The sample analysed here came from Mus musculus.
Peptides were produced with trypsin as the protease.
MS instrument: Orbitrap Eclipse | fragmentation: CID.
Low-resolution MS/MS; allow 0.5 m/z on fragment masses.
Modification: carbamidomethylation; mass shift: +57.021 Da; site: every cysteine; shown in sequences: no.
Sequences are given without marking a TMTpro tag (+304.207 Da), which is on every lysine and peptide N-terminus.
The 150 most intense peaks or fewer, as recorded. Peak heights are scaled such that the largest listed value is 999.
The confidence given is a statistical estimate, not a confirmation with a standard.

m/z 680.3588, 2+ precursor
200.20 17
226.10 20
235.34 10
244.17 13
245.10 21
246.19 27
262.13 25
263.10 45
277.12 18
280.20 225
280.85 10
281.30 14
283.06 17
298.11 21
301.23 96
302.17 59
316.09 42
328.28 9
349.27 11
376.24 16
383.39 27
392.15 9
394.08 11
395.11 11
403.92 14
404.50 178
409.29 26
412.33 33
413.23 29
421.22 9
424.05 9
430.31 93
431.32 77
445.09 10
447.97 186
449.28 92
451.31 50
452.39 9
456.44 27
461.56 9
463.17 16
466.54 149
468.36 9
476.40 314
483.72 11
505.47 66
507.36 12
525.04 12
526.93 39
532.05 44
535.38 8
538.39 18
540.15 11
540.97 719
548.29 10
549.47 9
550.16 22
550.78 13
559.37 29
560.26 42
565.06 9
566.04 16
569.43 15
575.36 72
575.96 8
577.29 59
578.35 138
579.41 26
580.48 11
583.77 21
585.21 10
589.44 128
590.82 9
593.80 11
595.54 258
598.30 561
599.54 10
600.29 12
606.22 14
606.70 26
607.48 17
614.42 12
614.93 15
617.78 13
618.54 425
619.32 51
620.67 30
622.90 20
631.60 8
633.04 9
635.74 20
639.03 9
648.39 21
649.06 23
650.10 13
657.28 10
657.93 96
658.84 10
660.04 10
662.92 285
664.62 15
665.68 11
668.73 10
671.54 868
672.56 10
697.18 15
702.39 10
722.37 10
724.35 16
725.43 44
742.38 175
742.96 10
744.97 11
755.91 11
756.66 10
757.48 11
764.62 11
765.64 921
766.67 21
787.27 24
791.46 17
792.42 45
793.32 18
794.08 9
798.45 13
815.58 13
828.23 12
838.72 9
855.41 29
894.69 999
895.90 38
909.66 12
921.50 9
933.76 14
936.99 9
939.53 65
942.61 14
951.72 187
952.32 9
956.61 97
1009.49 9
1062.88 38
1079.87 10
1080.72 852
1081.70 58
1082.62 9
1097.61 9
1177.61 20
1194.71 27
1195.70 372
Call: VTLFEGENF, probability 99%
PTMs: only the fixed ones; Protein: Beta-crystallin A2 (Cryba2, Q9JJV1); Location: 108-116; Taxon: Mus musculus; Residues whose order the peaks leave open: none
Annotated peaks:
280.20 y2
404.50 b1
409.29 y3
449.28 y4-NH3
466.54 y4
505.47 b2
577.29 y5-H2O
578.35 y5-NH3
579.41 y5-NH3 M+1
595.54 y5
618.54 b3
671.54 prec-H2O(2+)
725.43 y6-NH3
742.38 y6
765.64 b4
766.67 b4 M+1
894.69 b5
939.53 y8-NH3
951.72 b6
956.61 y8
1062.88 b7-H2O
1080.72 b7
1081.70 b7 M+1
1194.71 b8